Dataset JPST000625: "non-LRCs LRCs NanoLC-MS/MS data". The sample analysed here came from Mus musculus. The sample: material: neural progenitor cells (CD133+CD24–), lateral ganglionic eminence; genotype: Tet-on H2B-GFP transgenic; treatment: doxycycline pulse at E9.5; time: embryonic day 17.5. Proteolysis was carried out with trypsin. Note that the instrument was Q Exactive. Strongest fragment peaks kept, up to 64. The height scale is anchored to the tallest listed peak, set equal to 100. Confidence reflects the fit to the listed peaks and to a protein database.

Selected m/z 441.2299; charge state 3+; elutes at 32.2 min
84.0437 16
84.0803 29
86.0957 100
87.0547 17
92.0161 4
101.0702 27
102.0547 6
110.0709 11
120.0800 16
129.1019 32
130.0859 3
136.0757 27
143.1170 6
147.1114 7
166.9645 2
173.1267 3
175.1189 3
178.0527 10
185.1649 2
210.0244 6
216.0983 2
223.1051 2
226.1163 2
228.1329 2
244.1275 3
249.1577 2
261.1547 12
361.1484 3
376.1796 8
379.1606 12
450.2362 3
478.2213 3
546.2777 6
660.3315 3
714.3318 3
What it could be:
#1 YSQVLANGLDNK, very high, 99%
PTMs: none | Molecular formula: C57H92N16O20 | Intensity explained: 81% | Cleavages seen: 7 of 11 | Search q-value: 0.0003 | Observed mass: 1320.668 Da
Fragment assignments:
84.0437 16 immonium Q-NH3
84.0803 29 immonium K-NH3
86.0957 100 immonium L/I
87.0547 17 immonium N
92.0161 4 n/a
101.0702 27 immonium Q
102.0547 6 n/a
110.0709 11 n/a
120.0800 16 n/a
129.1019 32 y1-H2O
130.0859 3 y1-NH3
136.0757 27 immonium Y
143.1170 6 n/a
147.1114 7 y1
166.9645 2 n/a
173.1267 3 n/a
175.1189 3 n/a
178.0527 10 n/a
185.1649 2 n/a
210.0244 6 n/a
216.0983 2 internal-SQ
223.1051 2 a2
226.1163 2 n/a
228.1329 2 internal-QV
244.1275 3 y2-NH3
249.1577 2 n/a
261.1547 12 y2
361.1484 3 b3-H2O
376.1796 8 y3
379.1606 12 b3
450.2362 3 n/a
478.2213 3 b4
546.2777 6 y5
660.3315 3 y6
714.3318 3 y7-NH3